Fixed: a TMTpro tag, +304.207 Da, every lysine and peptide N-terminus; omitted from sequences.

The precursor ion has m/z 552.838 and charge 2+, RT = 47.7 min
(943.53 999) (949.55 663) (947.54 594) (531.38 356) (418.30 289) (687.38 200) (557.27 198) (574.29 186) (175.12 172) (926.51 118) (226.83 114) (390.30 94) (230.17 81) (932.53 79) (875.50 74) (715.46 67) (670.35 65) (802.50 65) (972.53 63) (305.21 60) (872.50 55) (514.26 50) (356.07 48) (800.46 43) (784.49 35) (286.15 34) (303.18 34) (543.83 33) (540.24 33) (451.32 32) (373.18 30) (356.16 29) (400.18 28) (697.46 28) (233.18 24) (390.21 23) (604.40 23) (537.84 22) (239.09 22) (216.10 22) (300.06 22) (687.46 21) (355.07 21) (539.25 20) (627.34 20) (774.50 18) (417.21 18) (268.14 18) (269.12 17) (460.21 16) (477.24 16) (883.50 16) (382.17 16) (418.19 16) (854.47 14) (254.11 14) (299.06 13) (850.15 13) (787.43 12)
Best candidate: ILPSSQR
Posterior probability: 0.99
Also possible: -
Mods: only the fixed ones; Elemental formula: C42[13C]7H86N12[15N]2O14; Calculated mass: 1103.6623 Da; Matched intensity: 37%; Bonds covered: 6 of 6; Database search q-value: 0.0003; From protein: RNA polymerase sigma-54 factor (rpoN, Q6MPK9); Position in protein: 468-474; Species: Bdellovibrio bacteriovorus; Observed mass: 1103.661 Da; Residues the ladder does not order: none
Assigned peaks: 175.12 (y1), 303.18 (y2), 390.21 (y3), 477.24 (y4), 574.29 (y5), 687.38 (y6), 418.30 (b1), 531.38 (b2), 715.46 (b4), 802.50 (b5), 286.15 (y2-NH3), 373.18 (y3-NH3), 460.21 (y4-NH3), 557.27 (y5-NH3), 670.35 (y6-NH3), 697.46 (b4-H2O), 784.49 (b5-H2O), 390.30 (a1), 774.50 (a5), 543.83 (p-H2O(2+)), 400.18 (internal PSSQ), 305.21 (intact tag)

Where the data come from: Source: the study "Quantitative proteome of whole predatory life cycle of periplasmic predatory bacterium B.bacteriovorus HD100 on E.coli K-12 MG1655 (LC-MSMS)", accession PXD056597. Sample: Bdellovibrio bacteriovorus HD100. Conditions of this sample: strain: HD100 and K-12 MG1655; material: cell pellet; genotype: wild type; medium: Ca/HEPES buffer. Enzyme: trypsin. Which instrument? Orbitrap Fusion Lumos.